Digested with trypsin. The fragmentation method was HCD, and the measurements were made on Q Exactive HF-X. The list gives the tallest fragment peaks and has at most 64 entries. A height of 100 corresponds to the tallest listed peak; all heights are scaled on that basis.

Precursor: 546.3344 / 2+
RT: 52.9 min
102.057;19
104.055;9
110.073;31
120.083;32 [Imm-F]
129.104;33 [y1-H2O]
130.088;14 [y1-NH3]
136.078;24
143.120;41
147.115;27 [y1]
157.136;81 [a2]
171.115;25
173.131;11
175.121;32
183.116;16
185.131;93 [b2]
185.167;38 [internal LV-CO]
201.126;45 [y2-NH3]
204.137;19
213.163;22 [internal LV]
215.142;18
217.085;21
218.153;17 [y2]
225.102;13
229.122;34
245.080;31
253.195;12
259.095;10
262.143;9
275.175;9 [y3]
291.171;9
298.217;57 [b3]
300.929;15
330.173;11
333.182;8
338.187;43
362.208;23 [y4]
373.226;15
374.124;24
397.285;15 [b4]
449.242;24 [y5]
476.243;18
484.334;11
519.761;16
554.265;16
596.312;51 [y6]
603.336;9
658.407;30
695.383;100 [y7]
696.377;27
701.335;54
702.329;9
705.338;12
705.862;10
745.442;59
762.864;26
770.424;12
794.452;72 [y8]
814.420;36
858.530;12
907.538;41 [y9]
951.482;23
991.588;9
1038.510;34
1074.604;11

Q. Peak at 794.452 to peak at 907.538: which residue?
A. A gap of 113.086 fits leucine or isoleucine (L/I), residue mass 113.084.

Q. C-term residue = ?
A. That is lysine (K).

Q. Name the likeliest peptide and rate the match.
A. ALLVVFSSGAK (confidence 99%)
Further peaks fit a co-eluting peptide: IDEEISHIFSEYR [z=3] - y1 175.121, b2 229.122, y2 338.187, y4 554.265, y5 701.335, y6 814.420, y7 951.482, y8 1038.510